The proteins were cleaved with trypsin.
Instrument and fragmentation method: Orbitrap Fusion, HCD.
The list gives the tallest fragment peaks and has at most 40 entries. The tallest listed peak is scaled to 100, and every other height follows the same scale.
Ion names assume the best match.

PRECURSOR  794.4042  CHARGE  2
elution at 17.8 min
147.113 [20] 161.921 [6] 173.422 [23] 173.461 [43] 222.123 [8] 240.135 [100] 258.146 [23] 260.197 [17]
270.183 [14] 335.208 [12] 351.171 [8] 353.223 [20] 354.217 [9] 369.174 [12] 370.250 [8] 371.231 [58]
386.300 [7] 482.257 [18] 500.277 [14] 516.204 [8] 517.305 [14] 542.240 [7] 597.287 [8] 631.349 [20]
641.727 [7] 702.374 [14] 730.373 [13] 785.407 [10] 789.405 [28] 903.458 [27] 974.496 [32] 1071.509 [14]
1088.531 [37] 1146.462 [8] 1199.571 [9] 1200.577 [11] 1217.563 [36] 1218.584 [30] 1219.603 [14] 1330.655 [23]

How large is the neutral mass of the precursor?
Computed: 1586.794 Da. Method: (m/z − 1.00728) × 2.

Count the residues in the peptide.
Length: 14 residues.

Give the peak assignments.
y1 at 147.113 | b2-H2O at 240.135 | b2 at 258.146 | y2 at 260.197 | b3-H2O at 353.223 | b3 at 371.231 | b4-H2O at 482.257 | b4 at 500.277 | y4 at 517.305 | b5-NH3 at 597.287 | y5 at 631.349 | y6 at 702.374 | prec-H2O++ at 785.407 | y7 at 789.405 | y8 at 903.458 | y9 at 974.496 | b10 at 1071.509 | y10 at 1088.531 | y11-H2O at 1199.571 | y11-H2O 13C at 1200.577 | y11 at 1217.563 | y12 at 1330.655

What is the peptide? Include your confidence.
EKIENANSANEQIK, 0.99

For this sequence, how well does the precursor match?
Against the calculated m/z of 794.4023, the error is +2.4 ppm.

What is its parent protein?
Oligoendopeptidase, M3 family (HMPREF0397_0887, D5RCF2), residues 25 to 38.